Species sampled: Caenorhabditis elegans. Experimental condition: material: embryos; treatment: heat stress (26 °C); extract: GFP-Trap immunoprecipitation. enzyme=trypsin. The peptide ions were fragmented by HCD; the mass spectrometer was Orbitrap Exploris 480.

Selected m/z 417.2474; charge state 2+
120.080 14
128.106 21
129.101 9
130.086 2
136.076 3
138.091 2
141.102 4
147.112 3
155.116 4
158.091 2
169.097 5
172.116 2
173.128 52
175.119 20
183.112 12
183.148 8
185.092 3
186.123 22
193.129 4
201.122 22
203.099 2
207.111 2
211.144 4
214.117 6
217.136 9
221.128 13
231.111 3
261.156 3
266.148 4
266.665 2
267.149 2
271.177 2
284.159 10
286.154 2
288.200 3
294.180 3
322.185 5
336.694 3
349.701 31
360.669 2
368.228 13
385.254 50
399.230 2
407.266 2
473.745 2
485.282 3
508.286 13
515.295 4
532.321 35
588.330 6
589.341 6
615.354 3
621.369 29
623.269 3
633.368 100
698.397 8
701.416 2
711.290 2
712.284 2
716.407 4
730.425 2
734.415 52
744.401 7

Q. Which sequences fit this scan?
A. VTTFPIR (confidence 99%)

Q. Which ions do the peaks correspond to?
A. 120.080 = Imm-F, 158.091 = y1-NH3+, 173.128 = a2+, 175.119 = y1+, 183.112 = b2-H2O+, 183.148 = internal PI-CO, 201.122 = b2+, 211.144 = internal PI, 266.665 = y4++, 271.177 = y2-NH3+, 284.159 = b3-H2O+, 288.200 = y2+, 368.228 = y3-NH3+, 385.254 = y3+, 515.295 = y4-NH3+, 532.321 = y4+, 615.354 = y5-H2O+, 633.368 = y5+, 716.407 = y6-H2O+, 734.415 = y6+

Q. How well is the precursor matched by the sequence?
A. The calculated m/z comes out at 417.2476, for an error of -0.5 ppm.

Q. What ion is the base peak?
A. The annotation at m/z 633.368 is y5+, which stands for the last 5 residues (TFPIR), charge 1+.